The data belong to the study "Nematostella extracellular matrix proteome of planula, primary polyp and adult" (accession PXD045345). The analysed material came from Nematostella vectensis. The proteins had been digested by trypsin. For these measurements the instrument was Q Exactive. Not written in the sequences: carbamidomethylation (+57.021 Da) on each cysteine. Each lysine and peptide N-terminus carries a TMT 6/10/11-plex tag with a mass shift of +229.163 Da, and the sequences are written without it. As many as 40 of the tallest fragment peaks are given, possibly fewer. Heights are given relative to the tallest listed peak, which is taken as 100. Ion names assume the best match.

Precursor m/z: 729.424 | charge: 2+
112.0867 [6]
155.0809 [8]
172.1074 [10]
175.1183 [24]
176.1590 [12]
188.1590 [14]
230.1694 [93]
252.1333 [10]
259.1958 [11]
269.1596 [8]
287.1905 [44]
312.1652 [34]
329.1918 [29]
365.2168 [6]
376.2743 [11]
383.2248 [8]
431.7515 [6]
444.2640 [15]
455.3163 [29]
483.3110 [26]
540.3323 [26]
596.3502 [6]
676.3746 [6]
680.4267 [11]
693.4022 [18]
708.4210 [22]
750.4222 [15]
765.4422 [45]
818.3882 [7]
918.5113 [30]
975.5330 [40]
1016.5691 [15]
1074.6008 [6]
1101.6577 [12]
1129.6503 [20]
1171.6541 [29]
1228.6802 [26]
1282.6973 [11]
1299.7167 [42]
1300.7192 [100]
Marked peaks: 112.0867 (imm(R-NH3)); 155.0809 (int GP); 175.1183 (y1); 230.1694 (intact tag); 252.1333 (int GPP); 259.1958 (a1); 287.1905 (b1); 312.1652 (y3-NH3); 329.1918 (y3); 365.2168 (int PPGL); 455.3163 (a3); 483.3110 (b3); 540.3323 (b4); 596.3502 (y6); 676.3746 (y7-NH3); 680.4267 (a6); 693.4022 (y7); 708.4210 (b6); 750.4222 (y8); 765.4422 (b7); 918.5113 (y10); 975.5330 (y11); 1016.5691 (b10); 1074.6008 (y12); 1101.6577 (a11); 1129.6503 (b11); 1171.6541 (y13)
Top candidate: GPVGPAGPPGLPGR
Chance of being right: 0.99
Other possibilities: none
Backbone bonds with an ion: 10 of 13
Source protein: Collagen IV NC1 domain-containing protein (V9GW22)
Residues: 1250-1263
Organism: Nematostella vectensis